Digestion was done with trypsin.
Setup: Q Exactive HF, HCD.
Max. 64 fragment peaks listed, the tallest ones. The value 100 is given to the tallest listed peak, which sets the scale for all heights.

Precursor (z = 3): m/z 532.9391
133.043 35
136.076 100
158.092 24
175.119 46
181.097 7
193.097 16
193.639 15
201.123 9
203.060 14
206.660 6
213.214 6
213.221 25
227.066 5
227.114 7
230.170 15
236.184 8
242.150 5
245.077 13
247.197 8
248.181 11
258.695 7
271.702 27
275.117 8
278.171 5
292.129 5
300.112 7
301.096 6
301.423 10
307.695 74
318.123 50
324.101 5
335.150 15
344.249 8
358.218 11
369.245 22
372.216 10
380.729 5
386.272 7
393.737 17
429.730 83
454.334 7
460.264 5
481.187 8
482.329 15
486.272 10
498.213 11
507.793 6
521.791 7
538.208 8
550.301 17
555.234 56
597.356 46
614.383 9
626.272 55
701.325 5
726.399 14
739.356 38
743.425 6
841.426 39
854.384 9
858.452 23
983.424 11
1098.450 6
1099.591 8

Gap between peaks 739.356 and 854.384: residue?
The gap equals 115.028 and corresponds to aspartate (D), which has a residue mass of 115.027.

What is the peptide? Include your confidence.
[TMT6plex]-RLDEDLAGYC[Carbamidomethyl]R [confident]

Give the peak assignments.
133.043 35 immonium C(cam)
136.076 100 immonium Y
158.092 24 y1-NH3
175.119 46 y1
181.097 7 n/a
193.097 16 n/a
193.639 15 b1^2
201.123 9 n/a
203.060 14 n/a
206.660 6 n/a
213.214 6 n/a
213.221 25 n/a
227.066 5 int. DE-H2O
227.114 7 n/a
230.170 15 intact tag
236.184 8 n/a
242.150 5 int. LAG
245.077 13 int. DE
247.197 8 n/a
248.181 11 n/a
258.695 7 n/a
271.702 27 n/a
275.117 8 n/a
278.171 5 n/a
292.129 5 int. AGY
300.112 7 n/a
301.096 6 n/a
301.423 10 n/a
307.695 74 b3^2
318.123 50 y2-NH3
324.101 5 int. YC[Carbamidomethyl]
335.150 15 y2
344.249 8 n/a
358.218 11 n/a
369.245 22 n/a
372.216 10 b4^2
380.729 5 n/a
386.272 7 b1
393.737 17 n/a
429.730 83 b5^2
454.334 7 n/a
460.264 5 n/a
481.187 8 y3-NH3
482.329 15 b2-NH3
486.272 10 b6^2
498.213 11 y3
507.793 6 n/a
521.791 7 b7^2
538.208 8 y4-NH3
550.301 17 b8^2
555.234 56 y4
597.356 46 b3-NH3
614.383 9 b3
626.272 55 y5
701.325 5 n/a
726.399 14 b4-NH3
739.356 38 y6
743.425 6 b4
841.426 39 b5-NH3
854.384 9 y7
858.452 23 b5
983.424 11 y8
1098.450 6 y9
1099.591 8 b8

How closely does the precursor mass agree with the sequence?
Since the calculated m/z is 532.9382, the error works out to +1.6 ppm.

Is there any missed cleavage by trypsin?
Total missed: 1 (after R1).

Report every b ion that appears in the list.
b1, b3, b4, b5, b6, b7 and b8.